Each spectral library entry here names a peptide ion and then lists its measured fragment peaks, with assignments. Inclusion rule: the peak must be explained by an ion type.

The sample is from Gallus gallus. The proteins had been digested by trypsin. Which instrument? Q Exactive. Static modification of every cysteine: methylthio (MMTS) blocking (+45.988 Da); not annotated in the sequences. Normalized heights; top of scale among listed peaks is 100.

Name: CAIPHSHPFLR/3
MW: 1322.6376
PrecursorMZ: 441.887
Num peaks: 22
110.072 100 imm. H
120.081 57 imm. F
175.117 39 y(1)
193.046 38 a(2)
221.042 25 b(2)
225.099 27 int HS
235.120 74 int PH
245.129 10 int PF
266.666 17 y(4)++
330.848 7 y(8)+++
378.710 6 y(6)++
435.272 15 y(3)
438.236 19 y(7)-H2O++
447.242 40 y(7)++
486.763 16 y(8)-H2O++
495.766 34 y(8)++
515.297 10 y(4)-NH3
532.325 64 y(4)
669.386 32 y(5)
738.405 10 y(6)-H2O
756.413 95 y(6)
893.473 14 y(7)
Probability: 0.99